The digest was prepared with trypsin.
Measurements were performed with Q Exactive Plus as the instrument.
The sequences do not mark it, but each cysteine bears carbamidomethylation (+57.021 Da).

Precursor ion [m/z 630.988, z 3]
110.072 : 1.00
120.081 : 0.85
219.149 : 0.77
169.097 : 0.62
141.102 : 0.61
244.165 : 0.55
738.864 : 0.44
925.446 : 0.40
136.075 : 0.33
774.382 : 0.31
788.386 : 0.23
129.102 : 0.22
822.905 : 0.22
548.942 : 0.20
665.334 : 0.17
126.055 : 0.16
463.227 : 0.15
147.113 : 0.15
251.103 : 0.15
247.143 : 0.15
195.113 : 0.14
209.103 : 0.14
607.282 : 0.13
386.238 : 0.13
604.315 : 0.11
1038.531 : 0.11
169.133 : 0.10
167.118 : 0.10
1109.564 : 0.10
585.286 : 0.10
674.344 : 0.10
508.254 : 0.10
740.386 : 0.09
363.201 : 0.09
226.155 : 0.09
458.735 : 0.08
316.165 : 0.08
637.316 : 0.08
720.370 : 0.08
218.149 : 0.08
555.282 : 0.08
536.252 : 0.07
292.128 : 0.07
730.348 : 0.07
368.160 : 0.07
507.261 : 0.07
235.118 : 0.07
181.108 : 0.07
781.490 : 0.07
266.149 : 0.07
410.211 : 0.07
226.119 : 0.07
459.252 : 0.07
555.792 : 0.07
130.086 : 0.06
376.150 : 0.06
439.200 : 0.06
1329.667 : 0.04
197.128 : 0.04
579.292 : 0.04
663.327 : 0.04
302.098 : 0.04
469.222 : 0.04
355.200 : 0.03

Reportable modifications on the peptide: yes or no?
None.

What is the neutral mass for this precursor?
The value is 1889.942 Da, the product of (m/z − 1.00728) and 3.

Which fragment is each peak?
  110.072 imm H
  120.081 imm F
  129.102 y1-H2O
  130.086 y1-NH3
  136.075 imm Y
  141.102 int. PA-CO
  147.113 y1
  169.097 int. PA
  169.133 int. VP-CO
  197.128 int. VP
  219.149 a2
  226.119 int. QP
  226.155 y2-H2O
  244.165 y2
  247.143 b2
  292.128 int. GYA
  316.165 int. PAF
  355.200 y3-NH3
  368.160 int. FGY
  439.200 int. AFGY
  459.252 y4
  463.227 y8^2
  536.252 int. PAFGY
  548.942 y15^3
  555.282 y10^2
  607.282 int. PAFGYA
  665.334 y12^2
  674.344 y6
  730.348 y13-NH3^2
  738.864 y13^2
  774.382 y14^2
  788.386 y7
  822.905 y15^2
  925.446 y8
  1038.531 y9
  1109.564 y10

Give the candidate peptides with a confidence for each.
FVPAFGYAIHNSQSQPK
Estimated probability: 99%
Alternative assignments: none